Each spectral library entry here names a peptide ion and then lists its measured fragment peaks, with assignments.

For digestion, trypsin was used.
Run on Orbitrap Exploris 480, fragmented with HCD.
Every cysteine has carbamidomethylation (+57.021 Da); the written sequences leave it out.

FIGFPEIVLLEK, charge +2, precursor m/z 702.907
	120.080 : 65.9 "imm. F"
	129.102 : 3.7 "y1-H2O"
	147.112 : 5.9 "y1"
	169.133 : 3.0
	171.112 : 1.8 "internal-IG"
	177.102 : 5.6
	199.108 : 2.5 "internal-PE-CO"
	213.158 : 2.5 "internal-IV"
	217.135 : 4.8
	227.101 : 12.6 "internal-PE"
	229.117 : 1.7
	230.112 : 9.9
	233.163 : 100.0 "a2"
	243.133 : 1.9 "internal-EI"
	245.130 : 5.0
	258.144 : 2.8 "y2-H2O"
	261.158 : 38.3 "b2"
	261.192 : 2.1
	276.154 : 3.8 "y2"
	312.192 : 3.6
	318.179 : 40.1 "b3"
	318.227 : 2.1
	326.243 : 2.8 "internal-IVL"
	335.211 : 3.2
	340.185 : 18.4 "internal-PEI"
	343.195 : 1.6
	357.176 : 2.1
	363.203 : 3.1
	389.238 : 7.6 "y3"
	411.258 : 3.6
	431.191 : 3.3 "internal-GFPE"
	437.255 : 10.8
	439.254 : 17.9 "internal-PEIV"
	441.203 : 1.9
	453.267 : 1.7
	455.287 : 3.2 "internal-EIVL"
	456.221 : 1.8
	458.221 : 4.2
	470.786 : 12.7 "y8²⁺"
	502.322 : 15.9 "y4"
	516.277 : 2.7
	524.339 : 5.7
	544.266 : 5.4
	552.338 : 14.5 "internal-PEIVL"
	601.386 : 10.4 "y5"
	609.354 : 1.7
	615.343 : 2.1
	637.427 : 2.5
	643.341 : 7.3
	657.358 : 2.2
	665.423 : 7.8 "internal-PEIVLL"
	681.377 : 2.9
	714.471 : 7.0 "y6"
	728.436 : 2.1
	756.431 : 6.3
	794.457 : 4.3
	841.518 : 1.7
	843.523 : 3.7 "y7"
	844.515 : 1.8
	869.500 : 3.1
	940.566 : 49.2 "y8"
	998.540 : 1.7
	1087.641 : 3.5 "y9"
	1144.654 : 25.0 "y10"
Conf.: 99%

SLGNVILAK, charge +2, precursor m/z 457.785
	115.086 : 1.3
	120.080 : 4.3
	128.106 : 3.1
	129.101 : 5.7 "y1-H2O"
	130.085 : 3.4 "y1-NH3"
	143.080 : 2.7
	143.116 : 1.1 "internal-LG-CO"
	147.112 : 7.9 "y1"
	155.117 : 1.3
	171.111 : 1.1 "internal-LG"
	172.071 : 5.5 "internal-GN"
	173.127 : 100.0 "a2"
	175.117 : 2.4
	185.163 : 4.3 "internal-VI-CO"
	197.128 : 1.8
	199.179 : 1.2 "internal-IL-CO"
	200.138 : 1.5 "y2-H2O"
	201.122 : 13.7 "b2"
	213.159 : 2.4 "internal-VI"
	214.118 : 1.4 "internal-NV"
	218.148 : 9.2 "y2"
	227.174 : 1.1 "internal-IL"
	240.134 : 1.3 "b3-H2O"
	242.148 : 2.4
	243.144 : 2.3
	258.144 : 1.8 "b3"
	271.138 : 18.7 "internal-GNV"
	285.156 : 1.6 "internal-LGN"
	327.201 : 1.5 "internal-NVI"
	331.232 : 11.6 "y3"
	339.199 : 3.1
	355.159 : 1.2 "b4-NH3"
	356.230 : 3.6
	367.195 : 1.2
	384.222 : 12.8 "internal-LGNV"
	387.271 : 1.8
	410.238 : 1.1
	427.262 : 1.1
	438.234 : 1.3
	444.315 : 7.0 "y4"
	452.287 : 1.7
	455.258 : 2.1
	469.316 : 1.9
	480.280 : 2.2
	497.308 : 3.7
	523.320 : 1.2
	543.383 : 3.1 "y5"
	551.315 : 1.4
	559.315 : 7.6
	568.342 : 2.1
	590.299 : 1.8
	657.424 : 3.3 "y6"
	672.400 : 5.8
	697.424 : 1.2 "b7"
	702.396 : 1.1
	714.446 : 30.4 "y7"
	771.472 : 1.8
Conf.: 99%

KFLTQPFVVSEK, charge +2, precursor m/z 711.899
	120.080 : 12.8 "imm. F"
	129.101 : 100.0 "y1-H2O"
	130.086 : 11.5 "y1-NH3"
	132.076 : 3.6
	136.075 : 5.4
	143.117 : 4.6
	147.112 : 24.7 "y1"
	171.058 : 5.2
	171.112 : 3.7
	175.118 : 11.6
	197.163 : 9.0
	212.138 : 3.4
	227.082 : 4.5
	230.076 : 4.5
	230.112 : 6.3 "internal-TQ"
	231.148 : 10.3
	233.164 : 5.6 "internal-FL-CO"
	245.127 : 7.6 "internal-PF"
	248.174 : 3.4 "a2"
	258.146 : 6.5 "y2-H2O"
	259.141 : 6.0 "b2-NH3"
	261.158 : 5.5 "internal-FL"
	276.170 : 9.3 "b2"
	342.109 : 15.6
	344.194 : 17.4 "internal-PFV"
	363.185 : 28.4 "y3"
	371.241 : 10.7 "b3-H2O"
	389.256 : 9.1 "b3"
	415.270 : 3.3
	443.263 : 9.1 "internal-PFVV"
	455.223 : 4.5
	462.252 : 19.2 "y4"
	472.295 : 3.8 "b4-H2O"
	490.303 : 3.9 "b4"
	561.322 : 9.0 "y5"
	573.292 : 4.9
	583.324 : 4.5
	601.337 : 4.6 "b5-NH3"
	616.375 : 13.3
	618.359 : 11.5 "b5"
	642.792 : 4.5
	702.895 : 3.4 "precursor-H2O²⁺"
	703.400 : 4.8 "precursor-H2O²⁺ M+1"
	731.399 : 4.4
	786.433 : 7.2
	805.441 : 62.1 "y7"
	808.252 : 4.1
	841.473 : 15.4
	862.480 : 6.4 "b7"
	894.459 : 5.8
	915.490 : 5.2 "y8-H2O"
	916.476 : 12.1 "y8-NH3"
	933.507 : 8.2 "y8"
	961.545 : 9.9 "b8"
	975.426 : 3.5
	976.432 : 4.7
	1034.544 : 26.7 "y9"
	1060.612 : 5.0 "b9"
	1082.526 : 18.5
	1123.503 : 4.5
	1129.631 : 3.6 "b10-H2O"
	1147.629 : 25.7 "b10"
	1197.550 : 6.9
	1294.693 : 15.9 "y11"
Conf.: 99%

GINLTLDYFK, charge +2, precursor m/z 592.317
	110.071 : 3.5
	120.080 : 37.9 "imm. F"
	129.101 : 14.5 "y1-H2O"
	130.085 : 8.2 "y1-NH3"
	136.075 : 10.0 "imm. Y"
	143.117 : 100.0 "a2"
	147.112 : 17.4 "y1"
	155.117 : 3.3
	171.112 : 24.6 "b2"
	173.127 : 21.9
	175.118 : 5.6
	183.112 : 4.9
	187.143 : 5.3 "internal-LT-CO"
	197.128 : 2.8 "internal-LT-H2O"
	199.105 : 2.8
	200.138 : 19.5 "internal-IN-CO"
	201.122 : 6.6
	203.065 : 2.8
	215.138 : 4.9 "internal-LT"
	226.154 : 4.3
	227.102 : 11.1
	228.133 : 13.0 "internal-IN"
	230.113 : 4.0
	233.164 : 4.4
	244.164 : 5.2
	276.171 : 2.8 "y2-H2O"
	279.096 : 3.6 "internal-DY"
	283.142 : 2.7
	285.154 : 24.1 "b3"
	294.179 : 17.8 "y2"
	298.140 : 2.3
	311.170 : 4.0 "internal-NLT-H2O"
	323.207 : 5.1
	326.169 : 3.9
	329.181 : 3.0 "internal-NLT"
	330.164 : 13.0 "internal-TLD"
	457.244 : 17.5 "y3"
	465.235 : 2.5
	469.312 : 3.5
	475.231 : 4.1
	493.228 : 4.0 "internal-TLDY"
	557.291 : 3.2
	566.363 : 12.9
	572.268 : 14.7 "y4"
	581.291 : 2.5
	588.326 : 3.0
	685.352 : 15.3 "y5"
	703.368 : 2.8
	713.430 : 3.0
	720.351 : 2.4
	747.372 : 2.7
	786.398 : 37.2 "y6"
	805.381 : 2.7
	810.461 : 2.7
	848.474 : 3.3
	881.470 : 2.8 "y7-H2O"
	899.483 : 9.6 "y7"
	909.475 : 2.3
	919.499 : 3.8
	995.498 : 2.4
	996.497 : 4.4 "y8-NH3"
	1013.521 : 13.4 "y8"
	1069.529 : 2.6
	1145.601 : 2.4
Conf.: 99%

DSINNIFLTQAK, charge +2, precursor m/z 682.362
	110.071 : 5.6
	120.080 : 22.3 "imm. F"
	129.102 : 68.8 "y1-H2O"
	130.086 : 9.2 "y1-NH3"
	136.075 : 6.5
	140.070 : 7.9
	147.112 : 27.6 "y1"
	155.081 : 7.3
	159.091 : 26.9
	173.127 : 8.5
	175.118 : 6.1
	180.101 : 6.7
	184.107 : 6.9
	185.091 : 13.0
	187.143 : 26.1
	201.122 : 7.8 "y2-NH3"
	202.118 : 9.8
	203.065 : 5.9 "b2"
	212.102 : 12.8
	215.139 : 14.4
	218.149 : 8.8 "y2"
	226.154 : 16.9
	228.134 : 8.3
	229.093 : 7.0
	230.112 : 19.2
	244.164 : 100.0
	261.126 : 5.9
	280.165 : 5.9
	298.138 : 10.7 "b3-H2O"
	308.159 : 14.9
	325.187 : 9.4
	326.170 : 14.1
	334.122 : 6.0
	342.174 : 12.6 "internal-INN"
	428.191 : 8.8
	430.244 : 18.2
	447.255 : 16.8 "y4"
	455.195 : 5.7
	472.219 : 6.4
	473.206 : 15.0
	531.288 : 6.6
	560.341 : 13.9 "y5"
	561.828 : 18.3
	595.277 : 5.9
	602.323 : 11.3
	641.828 : 8.0
	642.318 : 8.0
	673.831 : 13.4
	689.358 : 31.9
	707.404 : 36.0 "y6"
	735.415 : 6.5
	820.492 : 9.7 "y7"
	835.407 : 5.6
	855.499 : 7.1
	875.436 : 37.5
	899.401 : 6.8
	917.408 : 9.7
	934.530 : 7.9 "y8"
	958.479 : 11.0
	1022.473 : 11.1
	1025.598 : 7.6
	1048.576 : 12.7 "y9"
	1071.566 : 9.6
	1122.646 : 23.5
Conf.: 99%